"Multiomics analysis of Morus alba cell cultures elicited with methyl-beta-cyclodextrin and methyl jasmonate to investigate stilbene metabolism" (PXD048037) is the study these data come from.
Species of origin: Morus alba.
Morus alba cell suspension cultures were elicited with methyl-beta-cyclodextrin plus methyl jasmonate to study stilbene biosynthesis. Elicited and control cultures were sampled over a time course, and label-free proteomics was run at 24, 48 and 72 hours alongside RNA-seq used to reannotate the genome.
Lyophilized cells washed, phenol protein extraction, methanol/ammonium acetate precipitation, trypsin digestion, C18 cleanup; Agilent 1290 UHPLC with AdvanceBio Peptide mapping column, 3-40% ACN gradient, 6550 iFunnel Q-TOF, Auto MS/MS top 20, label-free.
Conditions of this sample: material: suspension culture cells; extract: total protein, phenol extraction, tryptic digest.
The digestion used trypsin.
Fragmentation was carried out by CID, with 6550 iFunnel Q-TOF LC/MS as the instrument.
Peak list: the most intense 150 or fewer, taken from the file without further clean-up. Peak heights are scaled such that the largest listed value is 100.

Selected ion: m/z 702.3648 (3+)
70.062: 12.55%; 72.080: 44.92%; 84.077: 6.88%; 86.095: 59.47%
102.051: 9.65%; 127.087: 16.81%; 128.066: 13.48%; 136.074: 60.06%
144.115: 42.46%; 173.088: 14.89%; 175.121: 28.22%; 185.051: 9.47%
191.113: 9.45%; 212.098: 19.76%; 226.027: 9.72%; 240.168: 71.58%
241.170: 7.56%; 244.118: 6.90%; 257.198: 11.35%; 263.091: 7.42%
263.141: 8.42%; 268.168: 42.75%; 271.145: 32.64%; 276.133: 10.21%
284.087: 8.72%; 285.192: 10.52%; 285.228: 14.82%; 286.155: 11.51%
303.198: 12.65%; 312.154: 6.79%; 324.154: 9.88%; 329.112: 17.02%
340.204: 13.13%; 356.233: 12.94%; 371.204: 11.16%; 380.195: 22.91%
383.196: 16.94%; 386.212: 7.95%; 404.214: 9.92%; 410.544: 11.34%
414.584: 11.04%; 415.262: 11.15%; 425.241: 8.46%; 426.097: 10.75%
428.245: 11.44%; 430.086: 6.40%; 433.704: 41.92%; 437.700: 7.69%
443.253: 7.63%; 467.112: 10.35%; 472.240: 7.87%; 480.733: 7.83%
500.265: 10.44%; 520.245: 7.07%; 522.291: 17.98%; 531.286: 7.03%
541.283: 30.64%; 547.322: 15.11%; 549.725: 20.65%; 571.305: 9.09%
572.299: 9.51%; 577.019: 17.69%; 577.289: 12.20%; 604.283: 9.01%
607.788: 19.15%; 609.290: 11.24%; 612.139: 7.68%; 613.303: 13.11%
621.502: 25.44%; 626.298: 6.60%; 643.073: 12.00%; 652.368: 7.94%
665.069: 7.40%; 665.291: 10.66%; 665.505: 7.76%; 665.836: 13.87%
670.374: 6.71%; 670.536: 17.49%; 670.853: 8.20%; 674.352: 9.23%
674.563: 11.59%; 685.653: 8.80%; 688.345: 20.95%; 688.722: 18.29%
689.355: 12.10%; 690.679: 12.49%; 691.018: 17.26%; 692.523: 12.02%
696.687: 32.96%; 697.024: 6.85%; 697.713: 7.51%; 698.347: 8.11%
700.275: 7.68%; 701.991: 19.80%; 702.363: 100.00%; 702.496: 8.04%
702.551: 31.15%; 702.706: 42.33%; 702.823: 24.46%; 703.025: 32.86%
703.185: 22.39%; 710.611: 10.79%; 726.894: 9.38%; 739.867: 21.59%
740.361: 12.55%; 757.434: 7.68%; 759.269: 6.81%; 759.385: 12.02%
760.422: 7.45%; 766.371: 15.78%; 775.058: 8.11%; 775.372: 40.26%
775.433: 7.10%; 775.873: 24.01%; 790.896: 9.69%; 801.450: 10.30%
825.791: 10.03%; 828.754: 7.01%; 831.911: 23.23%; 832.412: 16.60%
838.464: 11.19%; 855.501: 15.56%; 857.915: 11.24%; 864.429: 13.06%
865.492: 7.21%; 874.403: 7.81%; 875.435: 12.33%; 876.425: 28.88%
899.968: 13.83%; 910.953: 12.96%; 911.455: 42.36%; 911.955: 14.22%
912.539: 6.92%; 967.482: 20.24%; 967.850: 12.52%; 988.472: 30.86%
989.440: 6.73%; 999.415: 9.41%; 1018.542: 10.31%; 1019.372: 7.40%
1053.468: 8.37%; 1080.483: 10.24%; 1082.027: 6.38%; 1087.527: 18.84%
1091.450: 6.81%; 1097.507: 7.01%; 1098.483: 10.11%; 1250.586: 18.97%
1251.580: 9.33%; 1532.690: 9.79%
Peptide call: K[+43.0058]LASLADLYVNDAFGTAHR
Probability: 90%
Modifications: carbamylation on K1; Chemical formula: C93H145N27O29; Calculated monoisotopic mass: 2104.0702 Da; Mass error: +1.1 ppm; Intensity explained: 39%; Protein: Phosphoglycerate kinase (L484_003011, W9R524); Location: 209-227; Order taken from the database: D7-L8, G15-H18
Fragment matches:
Imm-V	72.08
Imm-L/I	86.10
Imm-Y	136.07
a(1)+	144.12
y(1)+	175.12
a(2)+	257.20
int(YV)	263.14
b(2)-NH3+	268.17
y(5)++	271.15
int(AFG)	276.13
b(2)+	285.19
b(3)+	356.23
y(7)++	380.20
b(8)++	428.25
b(4)+	443.25
y(5)+	541.28
y(6)+	688.35
prec-NH3+++	696.69
prec-NH3+++ isotope	697.02
prec+++	702.36
y(13)++	739.87
y(7)+	759.39
y(14)-H2O++	766.37
y(14)++	775.37
y(14)++ isotope	775.87
y(15)++	831.91
y(15)++ isotope	832.41
b(8)-NH3+	838.46
b(8)+	855.50
y(8)+	874.40
y(16)++	875.44
y(17)++	910.95
y(18)++	967.48
y(9)+	988.47
b(9)+	1018.54
y(10)+	1087.53
y(11)+	1250.59
y(11)+ isotope	1251.58
y(14)-NH3+	1532.69